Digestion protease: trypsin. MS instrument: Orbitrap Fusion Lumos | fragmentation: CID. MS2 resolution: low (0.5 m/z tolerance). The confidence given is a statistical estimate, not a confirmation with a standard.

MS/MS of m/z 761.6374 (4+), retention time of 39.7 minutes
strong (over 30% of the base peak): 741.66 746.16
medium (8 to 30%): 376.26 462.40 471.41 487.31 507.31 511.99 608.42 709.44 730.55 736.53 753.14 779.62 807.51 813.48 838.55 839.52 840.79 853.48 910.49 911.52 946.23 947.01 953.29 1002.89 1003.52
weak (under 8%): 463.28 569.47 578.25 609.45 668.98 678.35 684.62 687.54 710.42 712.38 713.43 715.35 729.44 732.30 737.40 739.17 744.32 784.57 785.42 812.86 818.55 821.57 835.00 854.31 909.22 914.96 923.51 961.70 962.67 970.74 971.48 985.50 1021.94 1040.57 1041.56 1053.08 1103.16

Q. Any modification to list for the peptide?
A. Yes. What should be reported: a TMT 6/10/11-plex tag on the N-terminus, oxidation on M18 and a TMT 6/10/11-plex tag on K23.

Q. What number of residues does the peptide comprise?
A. 23 amino acid residues.

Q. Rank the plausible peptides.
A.
1) [+229.1629]-EQPQQTVIADHSLSASHM[+15.9949]ETTMK[+229.1629]	99%

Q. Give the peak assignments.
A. 1002.89 = y16++, 709.44 = y4+, 608.42 = y3+, 487.31 = b2+, 946.23 = y15++, 507.31 = y2+, 838.55 = y5+, 376.26 = y1+, 471.41 = b6++, 910.49 = y14++, 961.70 = b16++, 712.38 = b4+, 710.42 = y4+ M+1, 609.45 = y3+ M+1, 923.51 = b6-H2O+, 1040.57 = b7+, 784.57 = y12++, 985.50 = y6+

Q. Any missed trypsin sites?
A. Zero missed sites.

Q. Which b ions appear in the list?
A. b2, b4, b6, b7 and b16.

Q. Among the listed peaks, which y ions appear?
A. y1, y2, y3, y4, y5, y6, y12, y14, y15 and y16.